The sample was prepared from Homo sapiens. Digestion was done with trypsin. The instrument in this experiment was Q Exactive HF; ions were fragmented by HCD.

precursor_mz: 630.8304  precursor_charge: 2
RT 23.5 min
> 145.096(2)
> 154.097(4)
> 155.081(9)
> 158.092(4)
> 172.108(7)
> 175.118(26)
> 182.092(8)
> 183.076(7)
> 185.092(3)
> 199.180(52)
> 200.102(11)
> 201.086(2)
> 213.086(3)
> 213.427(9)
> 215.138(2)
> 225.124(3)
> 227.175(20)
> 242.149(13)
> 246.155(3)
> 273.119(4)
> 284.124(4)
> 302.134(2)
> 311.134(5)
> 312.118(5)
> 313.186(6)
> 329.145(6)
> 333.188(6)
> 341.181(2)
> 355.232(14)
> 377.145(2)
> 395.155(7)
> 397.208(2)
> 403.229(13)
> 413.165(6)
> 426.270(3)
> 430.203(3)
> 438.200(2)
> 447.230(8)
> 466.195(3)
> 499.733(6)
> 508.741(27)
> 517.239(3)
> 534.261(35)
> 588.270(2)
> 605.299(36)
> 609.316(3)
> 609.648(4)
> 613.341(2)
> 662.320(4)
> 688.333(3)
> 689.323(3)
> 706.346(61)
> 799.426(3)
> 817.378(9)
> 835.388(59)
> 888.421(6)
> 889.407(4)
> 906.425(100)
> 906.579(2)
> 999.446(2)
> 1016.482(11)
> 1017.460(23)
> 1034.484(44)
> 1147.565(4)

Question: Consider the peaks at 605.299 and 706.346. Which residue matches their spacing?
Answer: Gap 101.047: threonine (T), residue mass 101.048.

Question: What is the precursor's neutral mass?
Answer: 1259.646 Da. Working: subtract the proton mass 1.00728 from the m/z, then multiply by 2.

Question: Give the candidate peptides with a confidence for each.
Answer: LLQAETASNSAR
Assignment confidence: 99%

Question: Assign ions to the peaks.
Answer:
m/z 158.092: y1-NH3
m/z 172.108: int QA-CO
m/z 175.118: y1
m/z 183.076: int AE-H2O
m/z 199.180: a2
m/z 200.102: int QA
m/z 201.086: int AE
m/z 227.175: b2
m/z 242.149: int LQ
m/z 246.155: y2
m/z 273.119: int ASN
m/z 284.124: int AET-H2O
m/z 302.134: int AET
m/z 311.134: int QAE-H2O
m/z 313.186: int LQA
m/z 329.145: int QAE
m/z 333.188: y3
m/z 355.232: b3
m/z 426.270: b4
m/z 430.203: y4-NH3
m/z 447.230: y4
m/z 508.741: y10-H2O 2+
m/z 517.239: y5-NH3
m/z 534.261: y5
m/z 588.270: y6-NH3
m/z 605.299: y6
m/z 688.333: y7-H2O
m/z 689.323: y7-NH3
m/z 706.346: y7
m/z 817.378: y8-H2O
m/z 835.388: y8
m/z 888.421: y9-H2O
m/z 906.425: y9
m/z 1016.482: y10-H2O
m/z 1017.460: y10-NH3
m/z 1034.484: y10
m/z 1147.565: y11

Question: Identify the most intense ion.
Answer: The m/z 906.425 peak is y9, meaning the last 9 residues (AETASNSAR), charge 1+.